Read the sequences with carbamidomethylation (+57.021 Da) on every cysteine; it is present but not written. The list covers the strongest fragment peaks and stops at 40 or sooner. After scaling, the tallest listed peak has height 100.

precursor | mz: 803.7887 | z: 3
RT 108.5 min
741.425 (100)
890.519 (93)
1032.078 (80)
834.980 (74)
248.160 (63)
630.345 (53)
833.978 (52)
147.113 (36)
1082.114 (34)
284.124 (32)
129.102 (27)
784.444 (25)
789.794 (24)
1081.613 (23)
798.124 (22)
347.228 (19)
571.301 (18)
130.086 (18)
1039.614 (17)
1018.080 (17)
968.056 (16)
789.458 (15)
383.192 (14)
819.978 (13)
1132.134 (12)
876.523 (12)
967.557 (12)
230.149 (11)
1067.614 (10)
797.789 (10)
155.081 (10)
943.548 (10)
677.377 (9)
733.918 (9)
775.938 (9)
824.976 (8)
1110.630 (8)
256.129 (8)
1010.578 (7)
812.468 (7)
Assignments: [(129.102, "y1-H2O"), (130.086, "y1-NH3"), (147.113, "y1"), (155.081, "int PG"), (230.149, "y2-H2O"), (248.160, "y2"), (284.124, "int PGE"), (347.228, "y3"), (383.192, "int PGEV"), (571.301, "b9++"), (630.345, "y6"), (677.377, "b11++"), (733.918, "b12++"), (741.425, "b6"), (775.938, "b13-NH3++"), (784.444, "b13++"), (797.789, "precursor-H2O+++"), (798.124, "precursor-NH3+++"), (824.976, "b14-H2O++"), (833.978, "b14++"), (834.980, "y15++"), (890.519, "b15++"), (943.548, "y9"), (967.557, "b17++"), (968.056, "b17++ M+1"), (1032.078, "b18++"), (1081.613, "b19++"), (1082.114, "b19++ M+1"), (1132.134, "b20++")]
Suggested sequence: (carb)-VIRTLDERDIVITVLPGEVTK
Estimated probability: 45%
Observed mass: 2408.344 Da

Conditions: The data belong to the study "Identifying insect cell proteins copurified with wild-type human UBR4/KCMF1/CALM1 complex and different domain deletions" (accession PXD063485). The sample material stems from Trichoplusia ni. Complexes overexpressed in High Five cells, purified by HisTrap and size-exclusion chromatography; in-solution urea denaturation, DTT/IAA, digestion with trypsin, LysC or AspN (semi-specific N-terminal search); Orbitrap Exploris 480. Digested with trypsin. The fragmentation method was HCD, and the measurements were made on Orbitrap Exploris 480.